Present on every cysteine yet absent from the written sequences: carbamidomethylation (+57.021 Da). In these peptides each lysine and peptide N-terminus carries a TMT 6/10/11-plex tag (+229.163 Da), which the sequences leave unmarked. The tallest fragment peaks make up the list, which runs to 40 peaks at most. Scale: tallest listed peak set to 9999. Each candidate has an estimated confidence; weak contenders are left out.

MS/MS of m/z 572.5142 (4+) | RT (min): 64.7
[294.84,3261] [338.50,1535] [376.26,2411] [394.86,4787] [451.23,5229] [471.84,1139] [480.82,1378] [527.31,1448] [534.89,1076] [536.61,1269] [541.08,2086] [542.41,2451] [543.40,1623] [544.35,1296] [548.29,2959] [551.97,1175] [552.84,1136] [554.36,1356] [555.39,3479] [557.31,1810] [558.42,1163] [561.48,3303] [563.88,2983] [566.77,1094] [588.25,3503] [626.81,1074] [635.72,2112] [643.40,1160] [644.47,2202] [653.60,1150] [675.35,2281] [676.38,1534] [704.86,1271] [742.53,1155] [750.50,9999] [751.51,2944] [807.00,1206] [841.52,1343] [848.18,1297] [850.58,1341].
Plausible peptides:
- QNCSQHESSPDISHFER, almost certain, 99%
Chemical formula: C91[13C]4H144N29[15N]O34S | Monoisotopic mass: 2286.0286 Da | Bonds covered: 6 of 16 | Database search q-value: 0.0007 | Protein match: Interleukin-6 receptor subunit beta (IL6ST, P40189) | Protein positions: 817-833 | Observed mass: 2286.028 Da | Stretches of unproven order: Q1-E7, P10-D11, F15-R17
Ions assigned:
294.84	y4^2+
394.86	y6^2+
451.23	y3
557.31	b7^2+
588.25	y4
644.47	b9^2+
675.35	y5
750.50	b11^2+
807.00	b12^2+
841.52	b13-H2O^2+
850.58	b13^2+

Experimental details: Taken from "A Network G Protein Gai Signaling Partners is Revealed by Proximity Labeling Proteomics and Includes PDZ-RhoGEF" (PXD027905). Derived from Homo sapiens. Reduction with DTT, chloroacetamide alkylation, trypsin digestion, C18 desalting, TMT10plex labeling, pooled, high-pH reversed-phase fractionation into 8 fractions; nano-LC C18 50 cm, Orbitrap Fusion, multinotch SPS-MS3 quantitation. Digestion protease: trypsin. Setup: Orbitrap Fusion, CID. Fragment masses are of low resolution, good to about 0.5 m/z.